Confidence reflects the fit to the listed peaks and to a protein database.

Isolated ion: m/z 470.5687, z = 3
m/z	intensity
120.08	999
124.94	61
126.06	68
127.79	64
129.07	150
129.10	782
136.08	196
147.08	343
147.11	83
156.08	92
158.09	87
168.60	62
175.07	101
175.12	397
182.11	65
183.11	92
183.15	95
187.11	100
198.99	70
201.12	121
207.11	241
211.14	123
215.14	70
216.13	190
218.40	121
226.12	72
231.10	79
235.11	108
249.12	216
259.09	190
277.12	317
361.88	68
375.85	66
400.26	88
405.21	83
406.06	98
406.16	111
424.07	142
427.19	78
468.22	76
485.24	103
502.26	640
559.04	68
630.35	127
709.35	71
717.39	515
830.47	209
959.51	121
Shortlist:
1. SSFEEISKPTER, probability 99%
Elemental formula: C60H96N16O23
Monoisotopic mass: 1408.6834 Da
Error: +0.6 ppm
Share of listed intensity explained: 60%
Neutral mass: 1408.684 Da
Residues the ladder does not order: F3-E4, T10-E11
Assignments: y1+ +R 175.12, y3+ +TE 405.21, y4+ +P 502.26, y5+ +K 630.35, y6+ +S 717.39, y7+ +I 830.47, y8+ +E 959.51, b2+ +SS 175.07, y1-NH3+ 158.09, y4-NH3+ 485.24, a2+ 147.08, int(IS-H2O) 183.11, int(IS) 201.12, int(SK) 216.13, int(TE) 231.10, int(FE-CO) 249.12, int(EE) 259.09, int(FE) 277.12, int(FEE) 406.16, imm F 120.08

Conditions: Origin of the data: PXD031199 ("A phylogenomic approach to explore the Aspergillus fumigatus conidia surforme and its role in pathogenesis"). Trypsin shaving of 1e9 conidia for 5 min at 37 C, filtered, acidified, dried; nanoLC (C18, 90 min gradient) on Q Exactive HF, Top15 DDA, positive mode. The sample: material: conidial surface peptides (trypsin shaving); medium: potato dextrose agar. The protease used was trypsin. Acquisition was done on Q Exactive HF.